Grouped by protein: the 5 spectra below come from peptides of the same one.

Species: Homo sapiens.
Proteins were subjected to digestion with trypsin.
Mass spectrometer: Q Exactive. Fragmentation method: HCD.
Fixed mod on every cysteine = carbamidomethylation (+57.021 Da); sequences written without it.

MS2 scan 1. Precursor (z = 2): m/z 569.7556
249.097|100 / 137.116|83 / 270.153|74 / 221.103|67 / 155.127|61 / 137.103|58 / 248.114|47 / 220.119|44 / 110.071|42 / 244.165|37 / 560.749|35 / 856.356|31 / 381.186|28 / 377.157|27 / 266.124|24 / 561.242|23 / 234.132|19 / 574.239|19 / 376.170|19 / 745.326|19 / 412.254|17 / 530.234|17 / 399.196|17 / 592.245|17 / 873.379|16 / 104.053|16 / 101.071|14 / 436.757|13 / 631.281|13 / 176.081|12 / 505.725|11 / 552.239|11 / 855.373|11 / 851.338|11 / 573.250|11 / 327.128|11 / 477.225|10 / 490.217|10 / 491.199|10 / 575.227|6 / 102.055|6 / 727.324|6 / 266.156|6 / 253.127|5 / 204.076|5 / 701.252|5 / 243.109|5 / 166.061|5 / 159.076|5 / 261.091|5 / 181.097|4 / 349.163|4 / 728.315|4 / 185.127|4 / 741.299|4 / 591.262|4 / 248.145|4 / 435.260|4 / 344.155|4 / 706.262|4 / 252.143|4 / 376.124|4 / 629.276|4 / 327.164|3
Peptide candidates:
- QHQNTMEDK(+8), 0.99
What each peak is:
155.127  y1+
270.153  y2+
399.196  y3+
530.234  y4+
631.281  y5+
745.326  y6+
873.379  y7+
505.725  y8++
266.124  b2+
137.116  y1-H2O+
252.143  y2-H2O+
253.127  y2-NH3+
381.186  y3-H2O+
855.373  y7-H2O+
856.356  y7-NH3+
248.114  b2-H2O+
249.097  b2-NH3+
376.170  b3-H2O+
377.157  b3-NH3+
490.217  b4-H2O+
491.199  b4-NH3+
591.262  b5-H2O+
592.245  b5-NH3+
851.338  b7-H2O+
101.071  a1+
560.749  prec-H2O++
561.242  prec-NH3++
243.109  int(QN)
261.091  int(ME)
344.155  int(QNT)
102.055  imm(E)
104.053  imm(M)
110.071  imm(H)

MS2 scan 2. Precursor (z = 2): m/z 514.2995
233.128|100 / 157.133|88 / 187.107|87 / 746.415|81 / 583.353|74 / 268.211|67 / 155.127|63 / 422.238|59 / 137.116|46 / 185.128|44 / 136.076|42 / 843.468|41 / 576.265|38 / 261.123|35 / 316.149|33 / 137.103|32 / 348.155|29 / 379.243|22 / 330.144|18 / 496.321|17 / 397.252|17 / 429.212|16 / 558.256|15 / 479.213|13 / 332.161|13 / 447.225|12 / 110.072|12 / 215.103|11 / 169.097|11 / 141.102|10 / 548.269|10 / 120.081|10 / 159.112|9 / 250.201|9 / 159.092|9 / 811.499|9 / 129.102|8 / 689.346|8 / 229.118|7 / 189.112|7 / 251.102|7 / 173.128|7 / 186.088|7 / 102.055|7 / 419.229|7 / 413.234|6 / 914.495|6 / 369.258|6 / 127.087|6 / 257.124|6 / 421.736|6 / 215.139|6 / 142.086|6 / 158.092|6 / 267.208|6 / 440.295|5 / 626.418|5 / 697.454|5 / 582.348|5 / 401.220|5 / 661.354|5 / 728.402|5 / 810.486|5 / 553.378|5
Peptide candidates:
- IAPYSVEIK(+8), 0.99
What each peak is:
155.127  y1+
268.211  y2+
397.252  y3+
496.321  y4+
583.353  y5+
746.415  y6+
843.468  y7+
422.238  y7++
185.128  b2+
137.116  y1-H2O+
250.201  y2-H2O+
379.243  y3-H2O+
728.402  y6-H2O+
413.234  y7-H2O++
157.133  a2+
141.102  int(AP-CO)
159.112  int(SV-CO)
169.097  int(AP)
187.107  int(SV)
229.118  int(VE)
233.128  int(PY-CO)
251.102  int(YS)
261.123  int(PY)
316.149  int(SVE)
330.144  int(PYS-H2O)
332.161  int(APY)
348.155  int(PYS)
447.225  int(PYSV)
479.213  int(YSVE)
576.265  int(PYSVE)
689.346  int(PYSVEI)
102.055  imm(E)
136.076  imm(Y)

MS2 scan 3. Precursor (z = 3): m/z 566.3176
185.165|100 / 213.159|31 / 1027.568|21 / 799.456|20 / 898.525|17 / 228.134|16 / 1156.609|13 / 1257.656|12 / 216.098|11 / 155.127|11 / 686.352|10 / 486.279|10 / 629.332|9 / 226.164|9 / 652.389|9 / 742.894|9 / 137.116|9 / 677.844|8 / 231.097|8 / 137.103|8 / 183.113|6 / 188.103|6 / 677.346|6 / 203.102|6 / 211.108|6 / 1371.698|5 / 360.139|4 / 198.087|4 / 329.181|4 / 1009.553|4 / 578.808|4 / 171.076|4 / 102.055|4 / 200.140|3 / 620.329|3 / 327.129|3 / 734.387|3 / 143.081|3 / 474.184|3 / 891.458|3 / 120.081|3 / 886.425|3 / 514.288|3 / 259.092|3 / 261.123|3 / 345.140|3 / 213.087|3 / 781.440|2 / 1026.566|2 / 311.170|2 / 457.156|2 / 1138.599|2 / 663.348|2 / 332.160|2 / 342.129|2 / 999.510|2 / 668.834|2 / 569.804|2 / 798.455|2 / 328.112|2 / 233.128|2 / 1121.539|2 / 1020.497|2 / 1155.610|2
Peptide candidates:
- LVINTEEVFR(+10)PYAK(+8), 0.99
What each peak is:
155.127  y1+
226.164  y2+
486.279  y4+
652.389  y5+
799.456  y6+
898.525  y7+
1027.568  y8+
514.288  y8++
1156.609  y9+
578.808  y9++
1257.656  y10+
629.332  y10++
1371.698  y11+
686.352  y11++
742.894  y12++
213.159  b2+
137.116  y1-H2O+
1009.553  y8-H2O+
1138.599  y9-H2O+
569.804  y9-H2O++
620.329  y10-H2O++
677.346  y11-H2O++
677.844  y11-NH3++
734.387  y12-NH3++
185.165  a2+
188.103  int(NT-CO)
198.087  int(NT-H2O)
200.140  int(IN-CO)
203.102  int(TE-CO)
213.087  int(TE-H2O)
216.098  int(NT)
228.134  int(IN)
231.097  int(TE)
233.128  int(PY-CO)
259.092  int(EE)
261.123  int(PY)
311.170  int(INT-H2O)
327.129  int(NTE-H2O)
329.181  int(INT)
332.160  int(PYA)
342.129  int(TEE-H2O)
345.140  int(NTE)
360.139  int(TEE)
474.184  int(NTEE)
102.055  imm(E)
120.081  imm(F)

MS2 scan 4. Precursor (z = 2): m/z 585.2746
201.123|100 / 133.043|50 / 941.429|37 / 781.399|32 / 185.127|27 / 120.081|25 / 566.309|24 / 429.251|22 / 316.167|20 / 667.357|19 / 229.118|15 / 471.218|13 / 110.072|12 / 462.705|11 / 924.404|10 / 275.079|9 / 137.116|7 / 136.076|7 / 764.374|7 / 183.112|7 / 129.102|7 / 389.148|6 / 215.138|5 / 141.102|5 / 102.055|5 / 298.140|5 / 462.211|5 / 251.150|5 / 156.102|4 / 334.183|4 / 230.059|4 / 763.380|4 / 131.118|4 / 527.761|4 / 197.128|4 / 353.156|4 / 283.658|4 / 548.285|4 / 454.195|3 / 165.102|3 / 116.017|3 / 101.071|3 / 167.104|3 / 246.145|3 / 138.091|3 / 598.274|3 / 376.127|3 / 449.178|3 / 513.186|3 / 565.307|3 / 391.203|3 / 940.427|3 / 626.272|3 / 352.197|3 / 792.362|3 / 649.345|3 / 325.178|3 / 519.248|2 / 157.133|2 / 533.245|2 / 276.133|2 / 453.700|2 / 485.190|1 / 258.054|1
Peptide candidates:
- DLCNTHLMR(+10), 0.99
What each peak is:
185.127  y1+
316.167  y2+
429.251  y3+
566.309  y4+
283.658  y4++
667.357  y5+
334.183  y5++
781.399  y6+
391.203  y6++
941.429  y7+
471.218  y7++
527.761  y8++
229.118  b2+
389.148  b3+
649.345  y5-H2O+
325.178  y5-H2O++
764.374  y6-NH3+
924.404  y7-NH3+
462.211  y7-H2O++
462.705  y7-NH3++
519.248  y8-NH3++
201.123  a2+
251.150  int(HL)
275.079  int(CN)
352.197  int(THL)
353.156  int(NTH)
376.127  int(CNT)
513.186  int(CNTH)
110.072  imm(H)
133.043  imm(C(cam))

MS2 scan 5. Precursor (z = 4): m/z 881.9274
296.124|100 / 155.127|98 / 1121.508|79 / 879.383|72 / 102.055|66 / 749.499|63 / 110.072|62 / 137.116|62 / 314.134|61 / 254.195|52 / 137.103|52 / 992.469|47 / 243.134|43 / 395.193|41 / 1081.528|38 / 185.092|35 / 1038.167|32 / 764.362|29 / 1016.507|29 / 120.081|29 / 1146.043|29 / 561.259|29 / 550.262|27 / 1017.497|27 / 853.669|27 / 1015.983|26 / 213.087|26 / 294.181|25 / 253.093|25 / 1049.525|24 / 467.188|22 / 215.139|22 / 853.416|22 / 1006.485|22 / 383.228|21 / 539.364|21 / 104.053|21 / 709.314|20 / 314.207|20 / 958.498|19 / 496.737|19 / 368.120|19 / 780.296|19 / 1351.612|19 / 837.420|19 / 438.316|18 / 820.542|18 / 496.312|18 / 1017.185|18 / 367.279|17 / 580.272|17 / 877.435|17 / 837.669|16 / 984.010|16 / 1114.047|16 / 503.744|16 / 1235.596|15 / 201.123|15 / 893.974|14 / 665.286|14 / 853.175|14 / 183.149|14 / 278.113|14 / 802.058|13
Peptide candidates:
- DPTVHDDVLELEMDELNR(+10)HECM(ox)APLTALVK(+8), 0.95
What each peak is:
155.127  y1+
254.195  y2+
367.279  y3+
438.316  y4+
539.364  y5+
749.499  y7+
820.542  y8+
893.974  y15++
958.498  y16++
1081.528  y18++
1146.043  y19++
764.362  y19+++
802.058  y20+++
1038.167  y26+++
213.087  b2+
314.134  b3+
550.262  b5+
665.286  b6+
879.383  b8+
992.469  b9+
496.737  b9++
1121.508  b10+
561.259  b10++
137.116  y1-H2O+
1049.525  y18-CH4SO++
1114.047  y19-CH4SO++
296.124  b3-H2O+
395.193  b4-H2O+
185.092  a2+
201.123  int(TV)
215.139  int(LT)
243.134  int(LE)
253.093  int(HD)
368.120  int(HDD)
383.228  int(APLT)
467.188  int(VHDD)
496.312  int(PLTAL)
102.055  imm(E)
104.053  imm(M)
110.072  imm(H)

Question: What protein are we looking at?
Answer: DNA-dependent protein kinase catalytic subunit (PRKDC, P78527).